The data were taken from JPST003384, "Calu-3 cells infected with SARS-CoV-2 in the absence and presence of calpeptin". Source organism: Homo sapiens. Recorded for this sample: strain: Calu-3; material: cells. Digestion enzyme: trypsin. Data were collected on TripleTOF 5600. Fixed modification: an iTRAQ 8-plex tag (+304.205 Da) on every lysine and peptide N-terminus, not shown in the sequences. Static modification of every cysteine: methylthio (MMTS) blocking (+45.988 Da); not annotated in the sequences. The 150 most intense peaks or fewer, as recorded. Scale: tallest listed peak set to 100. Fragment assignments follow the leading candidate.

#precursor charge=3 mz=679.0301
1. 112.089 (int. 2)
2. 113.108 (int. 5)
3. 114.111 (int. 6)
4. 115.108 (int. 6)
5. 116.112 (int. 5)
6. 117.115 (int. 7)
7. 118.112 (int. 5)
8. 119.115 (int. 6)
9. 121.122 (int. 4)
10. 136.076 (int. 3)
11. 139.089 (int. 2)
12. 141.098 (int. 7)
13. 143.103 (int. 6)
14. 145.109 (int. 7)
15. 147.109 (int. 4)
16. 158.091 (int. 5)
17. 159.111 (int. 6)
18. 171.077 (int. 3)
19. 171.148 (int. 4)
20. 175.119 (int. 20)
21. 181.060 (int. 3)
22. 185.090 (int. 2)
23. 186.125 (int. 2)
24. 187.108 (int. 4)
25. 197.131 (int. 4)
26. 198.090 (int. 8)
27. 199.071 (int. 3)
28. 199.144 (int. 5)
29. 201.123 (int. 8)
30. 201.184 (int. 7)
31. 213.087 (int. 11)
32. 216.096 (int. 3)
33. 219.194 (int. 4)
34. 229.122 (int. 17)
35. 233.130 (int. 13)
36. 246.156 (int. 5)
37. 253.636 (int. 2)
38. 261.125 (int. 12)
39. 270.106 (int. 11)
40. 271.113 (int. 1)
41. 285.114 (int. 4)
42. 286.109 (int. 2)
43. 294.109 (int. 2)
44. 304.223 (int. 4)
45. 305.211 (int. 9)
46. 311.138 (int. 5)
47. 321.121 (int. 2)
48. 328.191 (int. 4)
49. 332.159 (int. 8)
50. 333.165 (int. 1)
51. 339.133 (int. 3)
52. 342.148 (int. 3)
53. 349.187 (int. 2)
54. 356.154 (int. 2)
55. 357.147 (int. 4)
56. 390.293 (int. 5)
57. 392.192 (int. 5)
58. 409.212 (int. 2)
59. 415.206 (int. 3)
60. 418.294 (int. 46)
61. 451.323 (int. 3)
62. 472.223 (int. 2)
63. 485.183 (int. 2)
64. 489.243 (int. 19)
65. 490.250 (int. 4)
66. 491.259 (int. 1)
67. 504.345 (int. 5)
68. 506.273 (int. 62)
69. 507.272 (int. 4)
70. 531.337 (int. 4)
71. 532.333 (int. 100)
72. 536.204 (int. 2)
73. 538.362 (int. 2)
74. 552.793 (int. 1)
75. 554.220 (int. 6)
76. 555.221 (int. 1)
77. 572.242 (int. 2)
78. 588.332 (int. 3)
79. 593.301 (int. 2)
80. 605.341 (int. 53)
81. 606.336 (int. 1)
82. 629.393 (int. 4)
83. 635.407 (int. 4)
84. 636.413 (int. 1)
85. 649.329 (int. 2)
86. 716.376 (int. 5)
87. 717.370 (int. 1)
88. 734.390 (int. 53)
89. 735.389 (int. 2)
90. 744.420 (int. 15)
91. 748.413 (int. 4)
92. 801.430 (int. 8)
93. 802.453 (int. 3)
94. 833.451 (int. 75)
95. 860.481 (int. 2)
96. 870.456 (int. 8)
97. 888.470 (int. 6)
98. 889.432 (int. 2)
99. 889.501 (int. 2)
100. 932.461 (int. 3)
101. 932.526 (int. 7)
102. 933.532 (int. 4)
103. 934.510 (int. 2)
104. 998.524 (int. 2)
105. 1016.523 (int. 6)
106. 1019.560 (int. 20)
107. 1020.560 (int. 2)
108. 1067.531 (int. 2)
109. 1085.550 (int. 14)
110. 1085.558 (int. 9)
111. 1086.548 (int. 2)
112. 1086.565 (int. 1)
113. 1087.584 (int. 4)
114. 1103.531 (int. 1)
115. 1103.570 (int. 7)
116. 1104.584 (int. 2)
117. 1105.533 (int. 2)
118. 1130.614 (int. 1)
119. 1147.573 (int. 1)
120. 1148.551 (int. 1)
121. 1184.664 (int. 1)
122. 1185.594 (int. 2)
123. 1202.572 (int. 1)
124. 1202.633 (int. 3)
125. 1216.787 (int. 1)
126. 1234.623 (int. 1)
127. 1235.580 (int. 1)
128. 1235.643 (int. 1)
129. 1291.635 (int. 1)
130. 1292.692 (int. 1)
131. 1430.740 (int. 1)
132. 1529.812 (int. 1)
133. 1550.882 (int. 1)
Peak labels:
* 175.119 = y1
* 246.156 = y2
* 409.212 = y3
* 506.273 = y4
* 253.636 = y4++
* 605.341 = y5
* 734.390 = y6
* 833.451 = y7
* 932.526 = y8
* 1019.560 = y9
* 1234.623 = y11
* 418.294 = b1
* 532.333 = b2
* 629.393 = b3
* 744.420 = b4
* 801.430 = b5
* 888.470 = b6
* 1016.523 = b7
* 1103.570 = b8
* 1202.633 = b9
* 1430.740 = b11
* 1529.812 = b12
* 158.091 = y1-NH3
* 392.192 = y3-NH3
* 489.243 = y4-NH3
* 716.376 = y6-H2O
* 717.370 = y6-NH3
* 870.456 = b6-H2O
* 998.524 = b7-H2O
* 1085.550 = b8-H2O
* 1185.594 = b9-NH3
* 504.345 = a2
* 860.481 = a6
* 171.148 = internal VV-CO
* 187.108 = internal SV
* 199.144 = internal VV
* 213.087 = internal PD
* 216.096 = internal SQ
* 233.130 = internal PY-CO
* 261.125 = internal PY
* 270.106 = internal PDG
* 332.159 = internal PYA
* 136.076 = imm Y
* 305.211 = intact tag
* 113.108 = reporter ion
* 114.111 = reporter ion
* 115.108 = reporter ion
* 116.112 = reporter ion
* 117.115 = reporter ion
* 118.112 = reporter ion
* 119.115 = reporter ion
* 121.122 = reporter ion
* 333.165 = internal PYA isotope
* 490.250 = y4-NH3 isotope
* 507.272 = y4 isotope
* 735.389 = y6 isotope
* 933.532 = y8 isotope
* 1020.560 = y9 isotope
* 1086.548 = b8-H2O isotope
Candidate: INPDGSQSVVEVPYAR
Estimated probability: 0.99
Mods: only the fixed ones
Molecular formula: C82[13C]7H143N24[15N]O29
Precursor mass error: -0.2 ppm
Explained intensity: 76%
Bond coverage: 15 of 15
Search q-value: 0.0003
Protein: Protein canopy homolog 2 (CNPY2, Q9Y2B0)
Position in protein: 58-73
Organism: Homo sapiens
Order not fixed by the main ion series: none